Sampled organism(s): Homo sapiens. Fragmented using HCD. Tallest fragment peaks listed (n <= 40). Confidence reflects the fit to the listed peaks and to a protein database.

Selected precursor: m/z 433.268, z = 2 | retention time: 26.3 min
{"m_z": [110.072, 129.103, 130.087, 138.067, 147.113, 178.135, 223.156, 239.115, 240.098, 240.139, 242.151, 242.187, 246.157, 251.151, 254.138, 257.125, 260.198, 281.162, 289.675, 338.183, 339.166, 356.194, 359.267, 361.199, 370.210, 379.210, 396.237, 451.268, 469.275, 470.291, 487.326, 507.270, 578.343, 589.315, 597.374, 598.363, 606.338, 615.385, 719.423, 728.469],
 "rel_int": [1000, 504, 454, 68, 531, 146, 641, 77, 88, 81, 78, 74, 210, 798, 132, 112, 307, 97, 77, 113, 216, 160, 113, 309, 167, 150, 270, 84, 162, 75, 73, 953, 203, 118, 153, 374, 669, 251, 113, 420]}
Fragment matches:
mz,ion
147.11,y1 +K
260.20,y2 +L
359.27,y3 +V
487.33,y4 +Q
615.39,y5 +Q
728.47,y6 +L
251.15,b2 +HL
379.21,b3 +Q
507.27,b4 +Q
254.14,b4^2
606.34,b5 +V
719.42,b6 +L
129.10,y1-H2O
130.09,y1-NH3
242.19,y2-H2O
598.36,y5-NH3
361.20,b3-H2O
589.32,b5-NH3
223.16,a2
578.34,a5
242.15,LQ internal
257.13,QQ internal
356.19,QQV internal
370.21,LQQ internal
110.07,imm. H
Best match: HLQQVLK 99%
Chemical formula: C39H68N12O10
Monoisotopic mass: 864.5181 Da
Intensity explained: 82%
Backbone bonds with an ion: 6 of 6
From protein: Phosphoethanolamine/phosphocholine phosphatase (PHOSPHO1, Q8TCT1)
Species: Homo sapiens
Order not shown by the fragments: none